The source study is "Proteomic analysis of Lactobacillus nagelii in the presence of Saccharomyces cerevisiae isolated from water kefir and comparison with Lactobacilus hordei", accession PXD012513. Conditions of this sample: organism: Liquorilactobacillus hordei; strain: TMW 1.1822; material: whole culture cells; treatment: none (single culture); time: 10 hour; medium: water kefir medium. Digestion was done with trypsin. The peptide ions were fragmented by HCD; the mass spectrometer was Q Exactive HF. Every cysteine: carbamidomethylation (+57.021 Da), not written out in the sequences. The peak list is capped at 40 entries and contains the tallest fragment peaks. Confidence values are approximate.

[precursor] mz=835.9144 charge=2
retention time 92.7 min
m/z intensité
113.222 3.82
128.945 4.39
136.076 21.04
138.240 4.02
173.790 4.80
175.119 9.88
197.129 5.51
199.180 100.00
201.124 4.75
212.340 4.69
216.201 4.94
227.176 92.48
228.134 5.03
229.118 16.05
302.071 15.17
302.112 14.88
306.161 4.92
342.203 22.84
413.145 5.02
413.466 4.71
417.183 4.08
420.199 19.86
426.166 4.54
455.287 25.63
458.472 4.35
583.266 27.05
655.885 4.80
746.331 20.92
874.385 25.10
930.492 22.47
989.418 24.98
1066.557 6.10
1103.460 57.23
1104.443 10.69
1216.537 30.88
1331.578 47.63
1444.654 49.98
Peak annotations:
175.119  y1
306.161  y2
420.199  y3
583.266  y4
746.331  y5
874.385  y6
989.418  y7
1103.460  y8
1216.537  y9
1331.578  y10
1444.654  y11
227.176  b2
455.287  b4
199.180  a2
201.124  LD-CO internal
228.134  LN internal
229.118  LD internal
342.203  ILD internal
136.076  imm. Y
Match: LILDLNDQYYNMR
Assignment confidence: 99%
Modified residues: none
Theoretical neutral mass: 1669.8134 Da
Share of listed intensity explained: 82%
Bond coverage: 11 of 12
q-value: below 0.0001
From protein: Peptidase T (pepT, A0A3Q8CYM1)
Residues: 317-329
Taxon: Liquorilactobacillus hordei
Precursor neutral mass: 1669.814 Da